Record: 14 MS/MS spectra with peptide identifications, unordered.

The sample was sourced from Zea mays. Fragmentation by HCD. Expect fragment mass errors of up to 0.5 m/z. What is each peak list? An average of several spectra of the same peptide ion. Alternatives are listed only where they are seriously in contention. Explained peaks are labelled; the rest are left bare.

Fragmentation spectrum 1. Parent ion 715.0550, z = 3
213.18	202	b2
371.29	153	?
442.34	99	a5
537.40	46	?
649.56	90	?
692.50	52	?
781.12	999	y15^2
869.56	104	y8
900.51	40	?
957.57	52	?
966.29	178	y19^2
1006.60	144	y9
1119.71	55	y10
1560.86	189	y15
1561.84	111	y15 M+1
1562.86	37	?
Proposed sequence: LVSGLIPDAGTIHAHGQETVK [90%]
Mods: none
Bond coverage: 5 of 20

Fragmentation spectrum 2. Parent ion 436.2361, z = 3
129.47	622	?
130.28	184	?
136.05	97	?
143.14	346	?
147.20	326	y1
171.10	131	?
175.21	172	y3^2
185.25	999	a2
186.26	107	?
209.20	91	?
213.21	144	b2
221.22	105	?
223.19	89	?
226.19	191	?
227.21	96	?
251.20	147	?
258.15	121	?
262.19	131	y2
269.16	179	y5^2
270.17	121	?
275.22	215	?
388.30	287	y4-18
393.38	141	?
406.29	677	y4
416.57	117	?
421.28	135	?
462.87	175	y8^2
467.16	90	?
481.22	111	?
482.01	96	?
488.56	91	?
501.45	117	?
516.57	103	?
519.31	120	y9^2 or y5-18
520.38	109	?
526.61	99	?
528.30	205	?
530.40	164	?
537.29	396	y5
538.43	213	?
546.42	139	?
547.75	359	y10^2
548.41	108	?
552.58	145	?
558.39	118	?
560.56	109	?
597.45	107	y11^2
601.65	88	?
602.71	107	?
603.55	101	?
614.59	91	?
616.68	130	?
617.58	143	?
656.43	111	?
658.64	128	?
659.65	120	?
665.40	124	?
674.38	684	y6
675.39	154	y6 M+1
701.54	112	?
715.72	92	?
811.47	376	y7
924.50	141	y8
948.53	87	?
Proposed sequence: LVGLLHHMGSDK [99%]
Mods: none
Bond coverage: 10 of 11

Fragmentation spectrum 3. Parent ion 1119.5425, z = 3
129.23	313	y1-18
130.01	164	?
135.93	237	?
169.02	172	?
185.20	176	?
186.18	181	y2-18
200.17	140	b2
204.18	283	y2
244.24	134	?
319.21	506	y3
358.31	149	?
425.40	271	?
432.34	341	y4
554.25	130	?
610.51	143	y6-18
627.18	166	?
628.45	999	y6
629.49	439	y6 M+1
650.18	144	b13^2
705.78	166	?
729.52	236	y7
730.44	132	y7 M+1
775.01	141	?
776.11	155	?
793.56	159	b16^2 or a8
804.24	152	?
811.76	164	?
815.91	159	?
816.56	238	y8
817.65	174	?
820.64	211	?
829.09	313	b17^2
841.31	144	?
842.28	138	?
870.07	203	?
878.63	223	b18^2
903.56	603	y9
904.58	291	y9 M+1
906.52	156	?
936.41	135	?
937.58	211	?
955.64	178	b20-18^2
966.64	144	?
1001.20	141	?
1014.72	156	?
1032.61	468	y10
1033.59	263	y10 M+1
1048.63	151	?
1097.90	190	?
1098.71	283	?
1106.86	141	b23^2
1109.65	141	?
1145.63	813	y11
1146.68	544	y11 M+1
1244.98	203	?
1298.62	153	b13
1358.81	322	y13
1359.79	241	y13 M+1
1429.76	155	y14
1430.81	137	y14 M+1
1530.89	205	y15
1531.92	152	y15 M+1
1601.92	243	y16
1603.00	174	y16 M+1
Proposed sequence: QAYGGKTDSEGGFETGAVATANVLESSTPVIDGK [99%]
Mods: none
Bond coverage: 16 of 33

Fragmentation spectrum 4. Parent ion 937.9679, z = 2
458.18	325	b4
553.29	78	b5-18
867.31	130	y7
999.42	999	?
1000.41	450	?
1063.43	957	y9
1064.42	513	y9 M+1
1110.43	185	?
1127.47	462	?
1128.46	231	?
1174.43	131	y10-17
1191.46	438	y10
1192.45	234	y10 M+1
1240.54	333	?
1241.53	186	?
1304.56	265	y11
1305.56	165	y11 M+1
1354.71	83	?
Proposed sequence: MVVQLIQPVAC(cam)EQGM(ox)R [90%]
Mods: carbamidomethylation on C11 and oxidation on M15
Bond coverage: 5 of 15

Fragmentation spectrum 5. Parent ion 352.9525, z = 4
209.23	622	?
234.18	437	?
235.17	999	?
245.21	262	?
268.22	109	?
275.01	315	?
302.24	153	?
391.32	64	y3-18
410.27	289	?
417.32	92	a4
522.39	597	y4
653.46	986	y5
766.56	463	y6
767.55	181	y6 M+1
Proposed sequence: LHPPTPLMLPHR [90%]
Mods: none
Bond coverage: 3 of 11

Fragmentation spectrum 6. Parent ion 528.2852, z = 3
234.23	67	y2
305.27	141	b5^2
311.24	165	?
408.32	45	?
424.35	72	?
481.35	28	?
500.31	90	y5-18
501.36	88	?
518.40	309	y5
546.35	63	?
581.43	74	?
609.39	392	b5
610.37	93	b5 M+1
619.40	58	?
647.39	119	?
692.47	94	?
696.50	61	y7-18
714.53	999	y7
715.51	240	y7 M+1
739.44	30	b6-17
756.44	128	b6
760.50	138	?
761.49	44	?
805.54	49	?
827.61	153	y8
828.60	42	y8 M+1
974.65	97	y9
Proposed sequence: M(ox)PNLHFLPVNLGSK [90%]
Mods: oxidation on M1
Bond coverage: 5 of 13

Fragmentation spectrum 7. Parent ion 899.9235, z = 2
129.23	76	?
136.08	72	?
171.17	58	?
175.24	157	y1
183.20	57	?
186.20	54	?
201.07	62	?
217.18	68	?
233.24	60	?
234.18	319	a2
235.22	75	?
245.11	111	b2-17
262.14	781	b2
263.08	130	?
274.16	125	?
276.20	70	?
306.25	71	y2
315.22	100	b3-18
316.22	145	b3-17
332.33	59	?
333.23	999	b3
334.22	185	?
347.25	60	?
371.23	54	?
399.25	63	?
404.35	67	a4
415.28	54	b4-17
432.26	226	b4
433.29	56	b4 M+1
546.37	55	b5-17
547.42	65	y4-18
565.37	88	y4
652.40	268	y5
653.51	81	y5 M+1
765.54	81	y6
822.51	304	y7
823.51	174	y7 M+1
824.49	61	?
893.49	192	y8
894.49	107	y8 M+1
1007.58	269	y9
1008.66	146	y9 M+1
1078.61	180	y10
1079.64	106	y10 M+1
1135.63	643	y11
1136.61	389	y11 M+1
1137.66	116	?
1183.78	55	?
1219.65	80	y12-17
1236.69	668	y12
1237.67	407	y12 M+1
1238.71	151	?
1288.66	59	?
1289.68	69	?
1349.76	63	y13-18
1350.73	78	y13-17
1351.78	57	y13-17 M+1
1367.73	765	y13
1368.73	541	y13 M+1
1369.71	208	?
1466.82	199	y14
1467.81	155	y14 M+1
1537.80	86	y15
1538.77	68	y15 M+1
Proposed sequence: NFAVMTGANAGISC(cam)VMR [99%]
Mods: carbamidomethylation on C14
Bond coverage: 14 of 16

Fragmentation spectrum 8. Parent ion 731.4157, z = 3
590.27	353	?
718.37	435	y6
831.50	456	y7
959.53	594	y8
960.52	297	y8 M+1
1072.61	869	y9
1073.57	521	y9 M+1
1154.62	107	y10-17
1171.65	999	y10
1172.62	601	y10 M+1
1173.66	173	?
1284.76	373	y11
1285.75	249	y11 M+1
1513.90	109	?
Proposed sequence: NGFTFLDLIVIQIESLNKK [90%]
Mods: none
Bond coverage: 6 of 18

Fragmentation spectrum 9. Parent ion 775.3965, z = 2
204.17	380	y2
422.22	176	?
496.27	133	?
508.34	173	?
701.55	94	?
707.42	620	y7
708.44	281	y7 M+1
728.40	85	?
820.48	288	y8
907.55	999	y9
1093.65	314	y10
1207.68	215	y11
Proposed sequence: LAGTNWSIVTTSDGK [90%]
Mods: none
Bond coverage: 6 of 14

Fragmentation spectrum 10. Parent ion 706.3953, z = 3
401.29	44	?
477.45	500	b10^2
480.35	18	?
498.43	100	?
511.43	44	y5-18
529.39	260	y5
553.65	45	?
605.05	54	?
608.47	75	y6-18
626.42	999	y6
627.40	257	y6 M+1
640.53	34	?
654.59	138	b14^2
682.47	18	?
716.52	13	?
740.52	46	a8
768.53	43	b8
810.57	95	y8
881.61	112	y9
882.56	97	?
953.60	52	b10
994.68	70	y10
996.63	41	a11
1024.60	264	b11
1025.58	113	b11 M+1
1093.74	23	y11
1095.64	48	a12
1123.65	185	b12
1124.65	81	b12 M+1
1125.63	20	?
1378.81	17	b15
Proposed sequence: RDGLAPASNAAVLAALPPPTSK [90%]
Mods: none
Bond coverage: 9 of 21

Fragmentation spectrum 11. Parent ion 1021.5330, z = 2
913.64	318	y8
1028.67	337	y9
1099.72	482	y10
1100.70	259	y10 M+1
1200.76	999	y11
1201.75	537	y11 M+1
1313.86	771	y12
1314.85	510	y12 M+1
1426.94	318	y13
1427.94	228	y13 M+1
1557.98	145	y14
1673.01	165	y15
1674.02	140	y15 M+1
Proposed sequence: NPSADMLLTADELNVGLIR [90%]
Mods: none
Bond coverage: 8 of 18

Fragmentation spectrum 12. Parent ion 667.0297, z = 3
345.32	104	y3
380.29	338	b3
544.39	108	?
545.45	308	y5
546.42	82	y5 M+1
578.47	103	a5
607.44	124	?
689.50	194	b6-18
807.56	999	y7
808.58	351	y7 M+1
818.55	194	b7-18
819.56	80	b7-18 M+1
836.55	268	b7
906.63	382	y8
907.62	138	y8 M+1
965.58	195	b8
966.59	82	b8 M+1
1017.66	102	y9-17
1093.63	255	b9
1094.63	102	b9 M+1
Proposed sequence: LHELITEEQVFDLSVVK [90%]
Mods: none
Bond coverage: 7 of 16

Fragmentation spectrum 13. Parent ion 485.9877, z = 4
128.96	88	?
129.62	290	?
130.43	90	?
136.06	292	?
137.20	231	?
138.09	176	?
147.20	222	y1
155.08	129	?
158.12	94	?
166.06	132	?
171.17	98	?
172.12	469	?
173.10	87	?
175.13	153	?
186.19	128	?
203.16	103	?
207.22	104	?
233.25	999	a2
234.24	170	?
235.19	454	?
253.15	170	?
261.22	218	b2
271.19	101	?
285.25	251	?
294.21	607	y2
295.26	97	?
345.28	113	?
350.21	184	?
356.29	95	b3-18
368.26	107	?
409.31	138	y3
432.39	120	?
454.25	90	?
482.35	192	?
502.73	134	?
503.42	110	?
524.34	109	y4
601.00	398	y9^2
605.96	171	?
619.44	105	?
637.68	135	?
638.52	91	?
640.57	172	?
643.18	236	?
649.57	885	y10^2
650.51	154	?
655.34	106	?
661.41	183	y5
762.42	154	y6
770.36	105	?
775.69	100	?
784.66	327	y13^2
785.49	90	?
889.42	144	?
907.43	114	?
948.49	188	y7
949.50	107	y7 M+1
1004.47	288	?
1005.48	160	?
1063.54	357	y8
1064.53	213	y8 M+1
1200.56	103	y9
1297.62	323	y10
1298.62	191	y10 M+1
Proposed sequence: LFIGNVPHDWTHDDFK [99%]
Mods: none
Bond coverage: 12 of 15

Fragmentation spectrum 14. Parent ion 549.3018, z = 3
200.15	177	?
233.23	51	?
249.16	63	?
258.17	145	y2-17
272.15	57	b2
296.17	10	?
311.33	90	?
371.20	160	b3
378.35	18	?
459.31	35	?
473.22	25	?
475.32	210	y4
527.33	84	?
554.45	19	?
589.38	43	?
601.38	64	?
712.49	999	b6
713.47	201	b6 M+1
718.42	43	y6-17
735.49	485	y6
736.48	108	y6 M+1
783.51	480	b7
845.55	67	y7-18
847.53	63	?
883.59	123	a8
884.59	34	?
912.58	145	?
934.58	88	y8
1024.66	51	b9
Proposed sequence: RDVLDIAQIFEAQK [99%]
Mods: none
Bond coverage: 7 of 13